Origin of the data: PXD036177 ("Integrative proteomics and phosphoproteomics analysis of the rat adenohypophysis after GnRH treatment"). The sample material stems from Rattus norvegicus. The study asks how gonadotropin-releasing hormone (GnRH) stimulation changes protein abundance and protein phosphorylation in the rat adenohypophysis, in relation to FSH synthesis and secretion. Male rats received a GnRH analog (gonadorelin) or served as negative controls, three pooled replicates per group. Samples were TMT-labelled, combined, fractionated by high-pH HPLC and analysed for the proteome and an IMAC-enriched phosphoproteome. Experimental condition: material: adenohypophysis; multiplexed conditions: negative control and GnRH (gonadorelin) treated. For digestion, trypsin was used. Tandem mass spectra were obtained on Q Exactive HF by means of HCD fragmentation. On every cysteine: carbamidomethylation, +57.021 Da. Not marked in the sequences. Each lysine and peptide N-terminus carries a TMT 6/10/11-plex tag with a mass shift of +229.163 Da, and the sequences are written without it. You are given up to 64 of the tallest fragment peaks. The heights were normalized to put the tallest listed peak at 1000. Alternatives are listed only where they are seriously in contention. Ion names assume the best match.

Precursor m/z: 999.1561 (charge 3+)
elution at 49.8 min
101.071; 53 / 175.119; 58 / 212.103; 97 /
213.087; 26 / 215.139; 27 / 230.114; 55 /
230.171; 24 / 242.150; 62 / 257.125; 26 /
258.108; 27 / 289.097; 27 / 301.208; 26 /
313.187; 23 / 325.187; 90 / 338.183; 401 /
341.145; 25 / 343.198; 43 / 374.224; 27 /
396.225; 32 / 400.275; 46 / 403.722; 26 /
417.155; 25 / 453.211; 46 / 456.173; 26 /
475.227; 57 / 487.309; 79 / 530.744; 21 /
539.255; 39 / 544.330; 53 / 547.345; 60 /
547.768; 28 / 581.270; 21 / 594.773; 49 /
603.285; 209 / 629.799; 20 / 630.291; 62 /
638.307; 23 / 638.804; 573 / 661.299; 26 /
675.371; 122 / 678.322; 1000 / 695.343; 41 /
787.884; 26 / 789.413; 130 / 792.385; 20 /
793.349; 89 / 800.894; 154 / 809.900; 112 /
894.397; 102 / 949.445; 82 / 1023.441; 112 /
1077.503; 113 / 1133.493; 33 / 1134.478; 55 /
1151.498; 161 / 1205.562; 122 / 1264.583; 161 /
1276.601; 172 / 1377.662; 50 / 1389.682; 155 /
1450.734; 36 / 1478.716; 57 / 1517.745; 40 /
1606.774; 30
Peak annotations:
| m/z | ion |
|---|---|
| 101.071 | Q immonium |
| 175.119 | y1 |
| 212.103 | internal QT-H2O |
| 213.087 | internal DP |
| 215.139 | internal TL |
| 230.114 | internal QT |
| 230.171 | intact tag |
| 242.150 | internal LQ |
| 257.125 | internal QQ |
| 258.108 | internal QE |
| 289.097 | internal CQ |
| 313.187 | internal QAL |
| 325.187 | internal LQT-H2O |
| 338.183 | y2 |
| 341.145 | internal DPGA |
| 343.198 | internal LQT |
| 374.224 | b2 |
| 417.155 | internal CQQ |
| 453.211 | y3 |
| 487.309 | b3 |
| 544.330 | b4 |
| 581.270 | y5 |
| 661.299 | y6-NH3 |
| 675.371 | b5 |
| 678.322 | y6 |
| 789.413 | b6 |
| 793.349 | y7 |
| 894.397 | y8 |
| 949.445 | b7 |
| 1023.441 | y9 |
| 1077.503 | b8 |
| 1133.493 | y10-H2O |
| 1134.478 | y10-NH3 |
| 1151.498 | y10 |
| 1205.562 | b9 |
| 1264.583 | y11 |
| 1276.601 | b10 |
| 1377.662 | y12 |
| 1389.682 | b11 |
| 1478.716 | y13 |
| 1517.745 | b12 |
| 1606.774 | y14 |
Sequences that fit:
1. GSLGMNCQQALQTLIQETDPGADYR 0.99
Modifications: only the fixed ones
Molecular formula: C122[13C]4H204N35[15N]O44S2
Matched intensity: 71%
Bonds covered: 22 of 24
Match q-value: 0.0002
Taxon: Rattus norvegicus
Stretches of unproven order: G1-S2, G21-A22